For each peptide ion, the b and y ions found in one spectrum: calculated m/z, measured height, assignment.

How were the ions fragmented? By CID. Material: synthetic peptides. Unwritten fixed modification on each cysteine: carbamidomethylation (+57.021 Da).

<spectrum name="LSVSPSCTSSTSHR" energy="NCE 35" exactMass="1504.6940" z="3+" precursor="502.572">
<mz_array>175.119 200.109 201.123 294.148 300.192 312.178 337.664 387.224 388.188 399.210 468.204 484.277 560.246 571.309 587.290 603.762 653.296 666.298 674.322 696.812 731.339 775.369 832.387 919.419 935.400 1006.451 1022.432 1119.485 1206.517</mz_array>
<intensity_array>0.010 0.004 0.099 0.005 0.012 0.003 0.007 0.038 0.018 0.011 0.015 0.087 0.189 0.002 0.009 0.334 1.000 0.008 0.009 0.321 0.004 0.012 0.001 0.001 0.001 0.001 0.001 0.001 0.001</intensity_array>
<annotation>"y1" "y3++" "b2" "y5++" "b3" "y2" "y6++" "b4" "y7++" "y3" "y8++" "b5" "y10++" "b6" "y5" "y11++" "y12++" "b13++" "y6" "y13++" "b7" "y7" "b8" "b9" "y8" "b10" "y9" "y10" "y11"</annotation>
</spectrum>

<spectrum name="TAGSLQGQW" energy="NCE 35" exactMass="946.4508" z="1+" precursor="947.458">
<mz_array>317.146 333.156 390.177 430.230 518.236 558.288 615.310 631.320 718.352 743.368 775.373 846.410</mz_array>
<intensity_array>0.006 0.042 0.036 0.060 0.321 0.357 0.161 0.174 0.088 1.000 0.555 0.029</intensity_array>
<annotation>"b4" "y2" "y3" "b5" "y4" "b6" "b7" "y5" "y6" "b8" "y7" "y8"</annotation>
</spectrum>

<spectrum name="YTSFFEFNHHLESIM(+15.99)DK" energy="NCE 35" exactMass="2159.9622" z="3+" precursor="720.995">
<mz_array>262.140 265.118 352.150 409.175 426.213 494.742 499.219 522.259 563.271 587.254 609.291 620.293 646.287 655.783 693.827 712.325 738.334 758.348 775.330 776.846 820.362 831.883 851.418 905.417 922.398 948.933 988.477 999.457 1036.441 1125.536 1173.500 1310.559 1386.647</mz_array>
<intensity_array>0.006 0.051 0.006 0.009 0.003 0.024 0.007 0.002 0.030 0.006 0.035 0.043 0.035 0.046 0.136 0.176 0.039 0.126 0.010 0.034 0.004 0.345 0.044 0.183 0.005 1.000 0.015 0.139 0.002 0.019 0.006 0.003 0.001</intensity_array>
<annotation>"y2" "b2" "b3" "y3" "y7++" "y8++" "b4" "y4" "y9++" "b9++" "y5" "y10++" "b5" "b10++" "y11++" "b11++" "y6" "y12++" "b6" "b12++" "b13++" "y13++" "y7" "y14++" "b7" "y15++" "y8" "y16++" "b8" "y9" "b9" "b10" "y11"</annotation>
</spectrum>

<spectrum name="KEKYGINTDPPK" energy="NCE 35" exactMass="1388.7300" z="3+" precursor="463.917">
<mz_array>147.113 171.113 193.624 244.166 258.145 275.155 279.150 303.666 336.172 341.218 360.208 386.240 392.714 417.229 421.224 456.245 467.753 502.756 525.267 549.303 557.293 566.803 573.793 606.325 622.320 631.325 671.336 719.409 784.420 833.452 841.441 934.499 1004.505 1049.526</mz_array>
<intensity_array>0.006 0.001 0.001 0.013 0.001 0.001 0.001 0.001 0.001 0.441 0.001 0.004 0.001 0.001 0.001 0.001 0.001 0.005 1.000 0.001 0.002 0.002 0.004 0.001 0.007 0.018 0.003 0.003 0.001 0.001 0.001 0.001 0.001 0.001</intensity_array>
<annotation>"y1" "y3++" "b3++" "y2" "b2" "b4++" "y5++" "b5++" "y6++" "y3" "b6++" "b3" "y7++" "b7++" "y8++" "y4" "b8++" "y9++" "b9++" "b4" "y5" "y10++" "b10++" "b5" "b11++" "y11++" "y6" "b6" "y7" "b7" "y8" "b8" "y9" "b9"</annotation>
</spectrum>